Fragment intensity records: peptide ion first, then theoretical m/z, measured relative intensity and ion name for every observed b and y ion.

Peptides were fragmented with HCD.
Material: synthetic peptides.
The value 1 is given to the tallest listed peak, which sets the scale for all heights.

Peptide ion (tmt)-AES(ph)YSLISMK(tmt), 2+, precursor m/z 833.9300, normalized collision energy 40
  301.21,0.58 b(1)
  376.28,1.00 y(1)
  430.25,0.51 b(2)
  507.32,0.35 y(2)
  594.35,0.75 y(3)
  707.43,0.26 y(4)
  820.52,0.12 y(5)
  907.55,0.11 y(6)
  1070.61,0.06 y(7)

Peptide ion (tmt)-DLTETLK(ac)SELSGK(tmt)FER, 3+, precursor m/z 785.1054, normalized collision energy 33
  175.12,0.82 y(1)
  345.20,0.64 b(1)
  433.26,0.16 y(5)(2+)
  458.28,0.30 b(2)
  476.77,0.25 y(6)(2+)
  533.32,1.00 y(7)(2+)
  536.81,0.15 b(7)(2+)
  559.33,0.12 b(3)
  597.84,0.09 y(8)(2+)
  641.35,0.27 y(9)(2+)
  688.37,0.41 b(4)
  726.41,0.31 y(10)(2+)
  782.95,0.15 y(11)(2+)
  789.42,0.44 b(5)
  833.47,0.51 y(12)(2+)
  865.51,0.17 y(5)
  897.99,0.19 y(13)(2+)
  902.50,0.47 b(6)
  948.52,0.39 y(14)(2+)
  952.04,0.20 b(13)(2+)
  952.54,0.51 y(6)
  1005.06,0.40 y(15)(2+)
  1065.63,0.20 y(7)
  1072.61,0.15 b(7)
  1090.10,0.67 b(15)(2+)
  1281.70,0.23 y(9)
  1288.68,0.15 b(9)

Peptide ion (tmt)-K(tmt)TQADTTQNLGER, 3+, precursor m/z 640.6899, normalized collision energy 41
  175.12,0.63 y(1)
  294.22,0.11 b(1)(2+)
  304.16,0.04 y(2)
  344.74,0.12 b(2)(2+)
  361.18,0.13 y(3)
  408.77,0.30 b(3)(2+)
  444.29,0.10 b(4)(2+)
  474.27,0.13 y(4)
  501.80,1.00 b(5)(2+)
  552.33,0.27 b(6)(2+)
  587.43,0.07 b(1)
  588.31,0.17 y(5)
  602.85,0.26 b(7)(2+)
  666.88,0.30 b(8)(2+)
  688.48,0.03 b(2)
  716.37,0.14 y(6)
  723.90,0.29 b(9)(2+)
  780.44,0.02 b(10)(2+)
  808.95,0.02 b(11)(2+)
  816.53,0.03 b(3)
  817.42,0.16 y(7)
  918.46,0.59 y(8)
  1002.60,0.09 b(5)
  1033.49,0.17 y(9)
  1103.65,0.02 b(6)
  1104.53,0.16 y(10)
  1204.69,0.02 b(7)
  1232.59,0.08 y(11)
  1333.63,0.17 y(12)

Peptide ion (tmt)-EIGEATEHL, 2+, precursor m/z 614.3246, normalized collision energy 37
  132.10,0.02 y(1)
  269.16,1.00 y(2)
  359.21,0.34 b(1)
  398.20,0.08 y(3)
  472.30,0.23 b(2)
  499.25,0.04 y(4)
  529.32,0.15 b(3)
  548.78,0.27 b(8)(2+)
  570.29,0.04 y(5)
  658.36,0.66 b(4)
  729.40,0.57 b(5)
  756.35,0.03 y(7)
  830.45,0.54 b(6)
  869.44,0.02 y(8)
  959.49,1.00 b(7)

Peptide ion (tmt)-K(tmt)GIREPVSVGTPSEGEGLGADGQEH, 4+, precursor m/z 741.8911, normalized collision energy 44
  156.08,1.00 y(1)
  285.12,0.29 y(2)
  294.22,0.01 b(1)(2+)
  305.22,0.01 b(4)(3+)
  322.73,0.01 b(2)(2+)
  348.23,0.03 b(5)(3+)
  379.27,0.03 b(3)(2+)
  380.58,0.02 b(6)(3+)
  413.18,0.02 y(3)
  413.60,0.04 b(7)(3+)
  442.62,0.15 b(8)(3+)
  457.32,0.10 b(4)(2+)
  470.20,0.35 y(4)
  475.64,0.06 b(9)(3+)
  494.64,0.23 b(10)(3+)
  521.84,0.15 b(5)(2+)
  528.33,0.08 b(11)(3+)
  560.68,0.02 b(12)(3+)
  570.37,0.06 b(6)(2+)
  585.23,0.15 y(5)
  587.43,0.07 b(1)
  619.90,0.14 b(7)(2+)
  644.45,0.02 b(2)
  656.26,0.08 y(6)
  663.42,0.40 b(8)(2+)
  712.95,0.16 b(9)(2+)
  713.28,0.29 y(7)
  741.46,0.43 b(10)(2+)
  757.53,0.02 b(3)
  791.99,0.19 b(11)(2+)
  826.37,0.02 y(8)
  840.51,0.01 b(12)(2+)
  883.39,0.06 y(9)
  884.03,0.04 b(13)(2+)
  913.63,0.01 b(4)
  948.55,0.02 b(14)(2+)
  977.06,0.02 b(15)(2+)
  1041.58,0.02 b(16)(2+)
  1069.45,0.02 y(11)
  1070.09,0.01 b(17)(2+)
  1325.83,0.03 b(8)
  1481.92,0.01 b(10)

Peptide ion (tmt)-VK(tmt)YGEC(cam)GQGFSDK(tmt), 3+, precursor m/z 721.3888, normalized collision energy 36
  329.24,0.23 b(1)
  343.75,0.16 b(2)(2+)
  376.28,1.00 y(1)
  425.28,0.10 b(3)(2+)
  453.79,0.10 b(4)(2+)
  491.30,0.22 y(2)
  518.32,0.39 b(5)(2+)
  578.33,0.64 y(3)
  598.33,0.27 b(6)(2+)
  626.84,0.26 b(7)(2+)
  686.50,0.11 b(2)
  690.87,0.60 b(8)(2+)
  719.38,0.49 b(9)(2+)
  725.40,0.25 y(4)
  782.42,0.68 y(5)
  792.92,0.18 b(10)(2+)
  836.43,0.08 b(11)(2+)
  849.56,0.05 b(3)
  893.95,0.36 b(12)(2+)
  906.58,0.04 b(4)
  910.48,0.07 y(6)
  917.46,0.21 y(12)(2+)
  967.50,0.39 y(7)
  1035.62,0.13 b(5)
  1127.54,0.16 y(8)
  1195.65,0.07 b(6)
  1252.68,0.08 b(7)
  1256.58,0.04 y(9)
  1313.60,0.12 y(10)
  1380.73,0.06 b(8)
  1437.76,0.04 b(9)
  1476.66,0.09 y(11)
  1584.82,0.03 b(10)
  1786.88,0.02 b(12)
  1833.92,0.02 y(12)

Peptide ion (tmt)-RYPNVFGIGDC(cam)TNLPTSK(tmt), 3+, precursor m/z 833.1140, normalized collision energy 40
  193.64,0.01 b(1)(2+)
  331.21,0.07 y(4)(2+)
  376.28,0.27 y(1)
  380.72,0.10 b(4)(2+)
  386.27,0.14 b(1)
  430.25,0.07 b(5)(2+)
  463.31,0.40 y(2)
  503.79,0.07 b(6)(2+)
  532.30,0.29 b(7)(2+)
  549.33,0.05 b(2)
  564.36,0.36 y(3)
  588.84,0.05 b(8)(2+)
  617.35,0.05 b(9)(2+)
  646.39,0.02 b(3)
  661.41,1.00 y(4)
  674.86,0.29 b(10)(2+)
  754.88,0.05 b(11)(2+)
  760.43,0.09 b(4)
  774.49,0.07 y(5)
  805.40,0.03 b(12)(2+)
  859.50,0.06 b(5)
  862.42,0.09 b(13)(2+)
  888.54,0.04 y(6)
  1006.57,0.06 b(6)
  1063.59,0.14 b(7)
  1176.67,0.04 b(8)
  1348.72,0.11 b(10)
  1723.84,0.02 b(13)